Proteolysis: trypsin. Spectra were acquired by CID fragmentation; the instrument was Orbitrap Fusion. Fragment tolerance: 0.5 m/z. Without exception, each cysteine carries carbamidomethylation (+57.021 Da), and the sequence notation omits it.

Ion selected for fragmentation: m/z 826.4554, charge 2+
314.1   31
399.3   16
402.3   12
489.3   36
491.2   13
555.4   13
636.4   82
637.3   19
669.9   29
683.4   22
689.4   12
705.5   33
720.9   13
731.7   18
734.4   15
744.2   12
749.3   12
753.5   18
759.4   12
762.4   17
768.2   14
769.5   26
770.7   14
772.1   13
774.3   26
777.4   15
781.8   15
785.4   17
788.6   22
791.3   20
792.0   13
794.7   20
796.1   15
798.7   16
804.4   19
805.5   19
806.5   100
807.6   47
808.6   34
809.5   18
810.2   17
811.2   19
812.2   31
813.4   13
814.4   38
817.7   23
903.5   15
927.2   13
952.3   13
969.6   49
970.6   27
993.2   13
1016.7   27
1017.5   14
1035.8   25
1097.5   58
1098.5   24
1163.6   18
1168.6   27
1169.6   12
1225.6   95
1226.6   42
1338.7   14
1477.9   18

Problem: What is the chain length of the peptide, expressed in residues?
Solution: The peptide is 15 residues long.

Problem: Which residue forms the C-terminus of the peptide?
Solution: Arginine [R].

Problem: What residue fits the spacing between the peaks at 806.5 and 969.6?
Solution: The interval measures 163.1 and matches tyrosine (Y), residue mass 163.1.

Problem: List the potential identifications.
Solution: LEAIGAQYGIFSQVR, almost certain

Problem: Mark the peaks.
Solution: {"b3": 314.1, "a4": 399.3, "y3": 402.3, "y4": 489.3, "b6": 555.4, "y5": 636.4, "y5 iso1": 637.3, "y12²⁺": 669.9, "b7": 683.4, "y13²⁺": 705.5, "y6": 749.3, "y7": 806.5, "y7 iso1": 807.6, "precursor-H2O²⁺": 817.7, "b9": 903.5, "y8": 969.6, "y8 iso1": 970.6, "b10": 1016.7, "b10 iso1": 1017.5, "y9": 1097.5, "y9 iso1": 1098.5, "b11": 1163.6, "y10": 1168.6, "y10 iso1": 1169.6, "y11": 1225.6, "y11 iso1": 1226.6, "y12": 1338.7, "b14": 1477.9}

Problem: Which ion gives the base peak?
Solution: m/z: 806.5 | Ion: y7 | Description: the last 7 residues (GIFSQVR), charge 1+

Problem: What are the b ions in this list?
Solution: b3, b6, b7, b9, b10, b11 and b14.